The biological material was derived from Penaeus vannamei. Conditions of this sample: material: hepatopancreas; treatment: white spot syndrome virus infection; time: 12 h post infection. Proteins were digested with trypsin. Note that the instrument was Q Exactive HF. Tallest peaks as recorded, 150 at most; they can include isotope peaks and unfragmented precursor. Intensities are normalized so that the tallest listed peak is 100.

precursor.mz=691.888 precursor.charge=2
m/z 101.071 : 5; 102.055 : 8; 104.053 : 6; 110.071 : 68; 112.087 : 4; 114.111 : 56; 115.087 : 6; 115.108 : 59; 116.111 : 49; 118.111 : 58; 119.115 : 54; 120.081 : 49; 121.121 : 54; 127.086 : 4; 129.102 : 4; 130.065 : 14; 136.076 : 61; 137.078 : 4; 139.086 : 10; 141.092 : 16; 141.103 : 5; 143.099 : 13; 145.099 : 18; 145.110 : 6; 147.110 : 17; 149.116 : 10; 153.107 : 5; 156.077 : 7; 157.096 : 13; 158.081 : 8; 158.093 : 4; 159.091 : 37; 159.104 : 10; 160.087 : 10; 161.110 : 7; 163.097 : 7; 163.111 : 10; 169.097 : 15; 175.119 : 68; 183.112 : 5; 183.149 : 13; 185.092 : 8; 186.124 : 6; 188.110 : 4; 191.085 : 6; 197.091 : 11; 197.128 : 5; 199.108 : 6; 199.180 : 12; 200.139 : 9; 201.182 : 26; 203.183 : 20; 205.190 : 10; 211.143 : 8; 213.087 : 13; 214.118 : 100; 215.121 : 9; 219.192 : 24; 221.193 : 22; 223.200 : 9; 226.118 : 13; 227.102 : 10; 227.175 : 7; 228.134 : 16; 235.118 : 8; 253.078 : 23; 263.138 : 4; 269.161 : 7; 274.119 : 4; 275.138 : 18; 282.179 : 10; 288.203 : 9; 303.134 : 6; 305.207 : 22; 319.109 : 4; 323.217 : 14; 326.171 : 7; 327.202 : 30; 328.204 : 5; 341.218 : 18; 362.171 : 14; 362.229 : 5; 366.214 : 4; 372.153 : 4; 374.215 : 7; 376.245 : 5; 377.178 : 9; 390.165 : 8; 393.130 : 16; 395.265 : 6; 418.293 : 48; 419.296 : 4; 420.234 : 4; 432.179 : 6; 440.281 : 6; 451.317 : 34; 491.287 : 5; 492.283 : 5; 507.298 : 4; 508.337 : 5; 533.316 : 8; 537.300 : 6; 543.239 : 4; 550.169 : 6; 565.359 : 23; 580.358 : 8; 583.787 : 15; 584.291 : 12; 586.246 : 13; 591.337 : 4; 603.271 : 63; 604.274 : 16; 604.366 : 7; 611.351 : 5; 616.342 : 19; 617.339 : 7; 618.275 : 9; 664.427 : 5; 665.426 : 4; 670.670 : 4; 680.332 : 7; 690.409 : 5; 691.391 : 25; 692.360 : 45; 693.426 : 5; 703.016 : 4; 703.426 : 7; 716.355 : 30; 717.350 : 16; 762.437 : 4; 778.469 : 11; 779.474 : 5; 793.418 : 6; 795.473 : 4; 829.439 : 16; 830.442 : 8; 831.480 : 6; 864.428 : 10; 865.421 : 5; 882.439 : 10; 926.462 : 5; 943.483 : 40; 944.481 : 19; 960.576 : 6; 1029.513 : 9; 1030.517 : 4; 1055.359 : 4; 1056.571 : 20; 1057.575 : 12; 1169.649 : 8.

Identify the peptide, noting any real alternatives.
{"VNLLNLLPESDR": "very strong, 99%"}

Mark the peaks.
102.055  E immonium
112.087  R-NH3 immonium
114.111  tag reporter
115.108  tag reporter
116.111  tag reporter
118.111  tag reporter
119.115  tag reporter
121.121  tag reporter
158.093  y1-NH3
175.119  y1
186.124  a2
197.091  b2-NH3
214.118  b2
215.121  b2+i
327.202  b3
328.204  b3+i
341.218  int NLL
377.178  y3
537.300  b5-NH3
586.246  y5-NH3
603.271  y5
604.274  y5+i
716.355  y6
829.439  y7
830.442  y7+i
926.462  y8-NH3
943.483  y8
944.481  y8+i
1056.571  y9
1057.575  y9+i
1169.649  y10

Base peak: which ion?
Ion: b2. m/z: 214.118. Corresponds to the first 2 residues (VN), charge 1+.

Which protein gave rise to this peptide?
Eukaryotic translation initiation factor 4 gamma 2 (C7M84_019957, A0A3R7NMU4), residues 677 to 688 (other genes whose proteins hold it: 1).